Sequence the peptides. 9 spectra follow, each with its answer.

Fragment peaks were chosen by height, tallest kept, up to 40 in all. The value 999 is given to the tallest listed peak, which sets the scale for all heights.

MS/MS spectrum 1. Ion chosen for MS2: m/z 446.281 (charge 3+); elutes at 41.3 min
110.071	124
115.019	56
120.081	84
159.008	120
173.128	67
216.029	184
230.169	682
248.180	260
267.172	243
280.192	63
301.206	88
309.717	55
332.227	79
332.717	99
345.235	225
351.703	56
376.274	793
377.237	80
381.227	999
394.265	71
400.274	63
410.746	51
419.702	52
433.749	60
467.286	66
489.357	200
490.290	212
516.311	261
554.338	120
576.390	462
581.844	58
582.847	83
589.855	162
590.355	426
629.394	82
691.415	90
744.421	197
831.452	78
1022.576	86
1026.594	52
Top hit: (tmt)-FRLDSLK(tmt) (0.99)
Assignments:
110.071	124	unknown
115.019	56	unknown
120.081	84	imm(F)
159.008	120	unknown
173.128	67	unknown
216.029	184	unknown
230.169	682	tag ion
248.180	260	unknown
267.172	243	b(2)++
280.192	63	unknown
301.206	88	unknown
309.717	55	unknown
332.227	79	unknown
332.717	99	unknown
345.235	225	unknown
351.703	56	unknown
376.274	793	y(1)
377.237	80	b(1)
381.227	999	b(4)++
394.265	71	unknown
400.274	63	unknown
410.746	51	unknown
419.702	52	unknown
433.749	60	unknown
467.286	66	unknown
489.357	200	y(2)
490.290	212	unknown
516.311	261	b(2)-NH3
554.338	120	unknown
576.390	462	y(3)
581.844	58	unknown
582.847	83	unknown
589.855	162	unknown
590.355	426	unknown
629.394	82	b(3)-NH3
691.415	90	y(4)
744.421	197	b(4)-NH3
831.452	78	b(5)-NH3
1022.576	86	unknown
1026.594	52	unknown

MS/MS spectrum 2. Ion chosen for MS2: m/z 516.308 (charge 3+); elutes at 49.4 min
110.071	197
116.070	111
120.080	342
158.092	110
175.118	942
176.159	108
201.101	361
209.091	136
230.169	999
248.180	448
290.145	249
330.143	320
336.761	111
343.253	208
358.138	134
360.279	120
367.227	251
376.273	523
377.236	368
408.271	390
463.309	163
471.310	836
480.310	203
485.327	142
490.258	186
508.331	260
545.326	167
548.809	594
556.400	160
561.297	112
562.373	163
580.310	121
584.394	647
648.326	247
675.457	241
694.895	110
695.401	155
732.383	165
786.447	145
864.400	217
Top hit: (tmt)-K(tmt)LDLSLEDR (0.95)
Assignments:
110.071	197	unknown
116.070	111	unknown
120.080	342	unknown
158.092	110	y(1)-NH3
175.118	942	y(1)
176.159	108	unknown
201.101	361	unknown
209.091	136	unknown
230.169	999	tag ion
248.180	448	unknown
290.145	249	y(2)
330.143	320	unknown
336.761	111	unknown
343.253	208	unknown
358.138	134	unknown
360.279	120	unknown
367.227	251	unknown
376.273	523	unknown
377.236	368	unknown
408.271	390	b(3)++
463.309	163	unknown
471.310	836	unknown
480.310	203	unknown
485.327	142	unknown
490.258	186	unknown
508.331	260	b(5)++
545.326	167	unknown
548.809	594	unknown
556.400	160	unknown
561.297	112	unknown
562.373	163	unknown
580.310	121	unknown
584.394	647	unknown
648.326	247	unknown
675.457	241	unknown
694.895	110	unknown
695.401	155	unknown
732.383	165	y(6)
786.447	145	unknown
864.400	217	unknown

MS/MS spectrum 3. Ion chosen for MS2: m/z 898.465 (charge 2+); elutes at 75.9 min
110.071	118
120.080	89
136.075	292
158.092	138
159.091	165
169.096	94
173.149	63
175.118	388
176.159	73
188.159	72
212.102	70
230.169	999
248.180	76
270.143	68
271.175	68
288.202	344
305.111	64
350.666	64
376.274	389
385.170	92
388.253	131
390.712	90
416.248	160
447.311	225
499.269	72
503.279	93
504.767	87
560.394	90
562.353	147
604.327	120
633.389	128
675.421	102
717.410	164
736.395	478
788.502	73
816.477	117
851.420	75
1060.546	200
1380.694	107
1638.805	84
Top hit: (tmt)-WSTLVEDYGVELR (0.90)
Assignments:
110.071	118	unknown
120.080	89	unknown
136.075	292	imm(Y)
158.092	138	y(1)-NH3
159.091	165	imm(W)
169.096	94	unknown
173.149	63	unknown
175.118	388	y(1)
176.159	73	unknown
188.159	72	unknown
212.102	70	unknown
230.169	999	tag ion
248.180	76	unknown
270.143	68	unknown
271.175	68	y(2)-NH3
288.202	344	y(2)
305.111	64	unknown
350.666	64	unknown
376.274	389	unknown
385.170	92	unknown
388.253	131	a(1)
390.712	90	unknown
416.248	160	b(1)
447.311	225	unknown
499.269	72	unknown
503.279	93	b(2)
504.767	87	unknown
560.394	90	unknown
562.353	147	unknown
604.327	120	b(3)
633.389	128	unknown
675.421	102	unknown
717.410	164	b(4)
736.395	478	y(6)
788.502	73	unknown
816.477	117	b(5)
851.420	75	y(7)
1060.546	200	b(7)
1380.694	107	y(12)
1638.805	84	unknown

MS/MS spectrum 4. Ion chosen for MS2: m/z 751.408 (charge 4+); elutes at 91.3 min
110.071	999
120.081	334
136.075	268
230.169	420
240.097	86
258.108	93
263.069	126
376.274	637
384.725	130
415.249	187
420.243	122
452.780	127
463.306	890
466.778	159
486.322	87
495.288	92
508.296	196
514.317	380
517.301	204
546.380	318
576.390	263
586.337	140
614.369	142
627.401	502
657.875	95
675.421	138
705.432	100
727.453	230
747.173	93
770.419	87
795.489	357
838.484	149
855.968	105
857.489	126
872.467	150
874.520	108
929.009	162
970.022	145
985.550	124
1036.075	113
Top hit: (tmt)-LGADVTAVEFLGHVGGIGIDM(ox)EISK(tmt) (0.90)
Assignments:
110.071	999	imm(H)
120.081	334	imm(F)
136.075	268	unknown
230.169	420	tag ion
240.097	86	unknown
258.108	93	unknown
263.069	126	unknown
376.274	637	y(1)
384.725	130	unknown
415.249	187	unknown
420.243	122	unknown
452.780	127	unknown
463.306	890	y(2)
466.778	159	unknown
486.322	87	unknown
495.288	92	unknown
508.296	196	unknown
514.317	380	unknown
517.301	204	unknown
546.380	318	unknown
576.390	263	y(3)
586.337	140	b(4)
614.369	142	unknown
627.401	502	unknown
657.875	95	unknown
675.421	138	unknown
705.432	100	y(4)
727.453	230	unknown
747.173	93	unknown
770.419	87	b(13)++
795.489	357	unknown
838.484	149	unknown
855.968	105	unknown
857.489	126	b(7)
872.467	150	unknown
874.520	108	unknown
929.009	162	unknown
970.022	145	unknown
985.550	124	unknown
1036.075	113	unknown

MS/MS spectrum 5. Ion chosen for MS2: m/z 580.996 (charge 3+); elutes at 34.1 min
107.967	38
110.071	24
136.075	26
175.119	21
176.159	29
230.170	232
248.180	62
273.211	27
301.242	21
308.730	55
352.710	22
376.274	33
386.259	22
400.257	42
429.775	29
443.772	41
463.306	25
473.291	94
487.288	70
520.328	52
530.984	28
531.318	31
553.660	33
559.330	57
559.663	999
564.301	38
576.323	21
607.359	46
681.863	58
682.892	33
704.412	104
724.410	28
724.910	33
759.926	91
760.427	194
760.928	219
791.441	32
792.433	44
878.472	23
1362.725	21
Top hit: (tmt)-M(ox)K(tmt)ESSPSGSK(tmt) (0.90)
Assignments:
107.967	38	unknown
110.071	24	unknown
136.075	26	unknown
175.119	21	unknown
176.159	29	unknown
230.170	232	tag ion
248.180	62	unknown
273.211	27	unknown
301.242	21	unknown
308.730	55	unknown
352.710	22	y(5)++
376.274	33	y(1)
386.259	22	unknown
400.257	42	unknown
429.775	29	unknown
443.772	41	unknown
463.306	25	y(2)
473.291	94	unknown
487.288	70	unknown
520.328	52	y(3)
530.984	28	unknown
531.318	31	unknown
553.660	33	unknown
559.330	57	unknown
559.663	999	parent-CH4SO+++
564.301	38	unknown
576.323	21	unknown
607.359	46	y(4)
681.863	58	unknown
682.892	33	y(9)++
704.412	104	y(5)
724.410	28	unknown
724.910	33	unknown
759.926	91	unknown
760.427	194	unknown
760.928	219	unknown
791.441	32	y(6)
792.433	44	unknown
878.472	23	y(7)
1362.725	21	unknown

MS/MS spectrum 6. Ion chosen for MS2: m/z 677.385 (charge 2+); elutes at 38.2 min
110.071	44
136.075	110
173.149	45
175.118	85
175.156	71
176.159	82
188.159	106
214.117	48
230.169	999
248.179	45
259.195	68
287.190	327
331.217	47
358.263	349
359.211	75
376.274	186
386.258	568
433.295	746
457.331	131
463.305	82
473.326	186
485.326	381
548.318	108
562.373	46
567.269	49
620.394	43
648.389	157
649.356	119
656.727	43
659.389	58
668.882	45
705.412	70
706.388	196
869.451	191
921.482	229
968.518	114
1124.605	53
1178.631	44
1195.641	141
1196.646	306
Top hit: (tmt)-GVVYGTDGK(tmt) (0.90)
Assignments:
110.071	44	unknown
136.075	110	imm(Y)
173.149	45	unknown
175.118	85	unknown
175.156	71	unknown
176.159	82	unknown
188.159	106	unknown
214.117	48	unknown
230.169	999	tag ion
248.179	45	unknown
259.195	68	a(1)
287.190	327	b(1)
331.217	47	unknown
358.263	349	a(2)
359.211	75	unknown
376.274	186	y(1)
386.258	568	b(2)
433.295	746	y(2)
457.331	131	a(3)
463.305	82	unknown
473.326	186	unknown
485.326	381	b(3)
548.318	108	y(3)
562.373	46	unknown
567.269	49	unknown
620.394	43	a(4)
648.389	157	b(4)
649.356	119	unknown
656.727	43	unknown
659.389	58	unknown
668.882	45	parent-NH3++
705.412	70	b(5)
706.388	196	y(5)
869.451	191	y(6)
921.482	229	b(7)
968.518	114	y(7)
1124.605	53	unknown
1178.631	44	unknown
1195.641	141	unknown
1196.646	306	unknown

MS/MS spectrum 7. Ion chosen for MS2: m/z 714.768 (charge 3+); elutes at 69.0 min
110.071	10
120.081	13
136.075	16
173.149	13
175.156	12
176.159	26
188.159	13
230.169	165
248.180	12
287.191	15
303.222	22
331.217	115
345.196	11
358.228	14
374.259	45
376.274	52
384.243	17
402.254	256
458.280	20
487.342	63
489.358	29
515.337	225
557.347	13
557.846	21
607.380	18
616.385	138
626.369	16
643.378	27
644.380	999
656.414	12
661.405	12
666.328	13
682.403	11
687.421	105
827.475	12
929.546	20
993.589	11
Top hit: (tmt)-VEGEIK(tmt)VPEVDIK(tmt) (0.90)
Assignments:
110.071	10	unknown
120.081	13	unknown
136.075	16	unknown
173.149	13	unknown
175.156	12	unknown
176.159	26	unknown
188.159	13	unknown
230.169	165	tag ion
248.180	12	unknown
287.191	15	unknown
303.222	22	unknown
331.217	115	unknown
345.196	11	unknown
358.228	14	unknown
374.259	45	unknown
376.274	52	y(1)
384.243	17	unknown
402.254	256	unknown
458.280	20	b(2)
487.342	63	unknown
489.358	29	y(2)
515.337	225	unknown
557.347	13	unknown
557.846	21	b(6)++
607.380	18	b(7)++
616.385	138	unknown
626.369	16	unknown
643.378	27	unknown
644.380	999	unknown
656.414	12	unknown
661.405	12	unknown
666.328	13	unknown
682.403	11	unknown
687.421	105	unknown
827.475	12	b(11)++
929.546	20	y(6)
993.589	11	unknown

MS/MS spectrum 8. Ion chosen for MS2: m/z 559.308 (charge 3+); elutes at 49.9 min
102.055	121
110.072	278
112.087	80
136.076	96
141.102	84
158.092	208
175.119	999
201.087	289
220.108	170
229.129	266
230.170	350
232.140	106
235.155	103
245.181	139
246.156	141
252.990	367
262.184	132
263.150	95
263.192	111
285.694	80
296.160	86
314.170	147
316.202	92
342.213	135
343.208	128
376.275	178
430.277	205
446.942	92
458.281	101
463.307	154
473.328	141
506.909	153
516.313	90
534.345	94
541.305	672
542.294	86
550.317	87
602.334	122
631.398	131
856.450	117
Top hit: (tmt)-VEVTEEEPASK(tmt) (0.90)
Assignments:
102.055	121	imm(E)
110.072	278	unknown
112.087	80	unknown
136.076	96	unknown
141.102	84	unknown
158.092	208	unknown
175.119	999	unknown
201.087	289	unknown
220.108	170	unknown
229.129	266	unknown
230.170	350	tag ion
232.140	106	unknown
235.155	103	unknown
245.181	139	unknown
246.156	141	unknown
252.990	367	unknown
262.184	132	unknown
263.150	95	unknown
263.192	111	unknown
285.694	80	unknown
296.160	86	unknown
314.170	147	unknown
316.202	92	y(4)++
342.213	135	unknown
343.208	128	unknown
376.275	178	y(1)
430.277	205	unknown
446.942	92	unknown
458.281	101	b(2)
463.307	154	y(2)
473.328	141	unknown
506.909	153	unknown
516.313	90	unknown
534.345	94	y(3)
541.305	672	unknown
542.294	86	unknown
550.317	87	unknown
602.334	122	unknown
631.398	131	y(4)
856.450	117	unknown

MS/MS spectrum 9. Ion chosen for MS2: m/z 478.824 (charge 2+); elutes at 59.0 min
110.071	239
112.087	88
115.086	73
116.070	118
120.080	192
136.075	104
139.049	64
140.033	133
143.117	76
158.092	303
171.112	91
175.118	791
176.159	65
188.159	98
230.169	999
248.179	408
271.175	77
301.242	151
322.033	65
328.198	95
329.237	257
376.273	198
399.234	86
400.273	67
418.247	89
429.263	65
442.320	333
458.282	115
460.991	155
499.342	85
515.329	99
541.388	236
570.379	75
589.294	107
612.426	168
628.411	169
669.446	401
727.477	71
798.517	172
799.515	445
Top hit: (tmt)-VLVAGLR (0.95)
Assignments:
110.071	239	unknown
112.087	88	imm(R-NH3)
115.086	73	unknown
116.070	118	unknown
120.080	192	unknown
136.075	104	unknown
139.049	64	unknown
140.033	133	unknown
143.117	76	internal VA-CO
158.092	303	y(1)-NH3
171.112	91	internal VA
175.118	791	y(1)
176.159	65	unknown
188.159	98	unknown
230.169	999	tag ion
248.179	408	unknown
271.175	77	y(2)-NH3
301.242	151	a(1)
322.033	65	unknown
328.198	95	y(3)-NH3
329.237	257	b(1)
376.273	198	unknown
399.234	86	y(4)-NH3
400.273	67	unknown
418.247	89	unknown
429.263	65	unknown
442.320	333	b(2)
458.282	115	unknown
460.991	155	unknown
499.342	85	unknown
515.329	99	y(5)
541.388	236	b(3)
570.379	75	unknown
589.294	107	unknown
612.426	168	b(4)
628.411	169	y(6)
669.446	401	b(5)
727.477	71	unknown
798.517	172	unknown
799.515	445	unknown

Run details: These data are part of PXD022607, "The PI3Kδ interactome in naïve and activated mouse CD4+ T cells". This sample is of Mus musculus origin. The sample: material: CD4+ T cell blasts; extract: streptavidin affinity purification; mixed: p110δ-AviTag vs control pull-down, unstimulated vs TCR-stimulated. Cleavage enzyme: trypsin. The spectra come from Q Exactive Plus, and fragmentation was by HCD.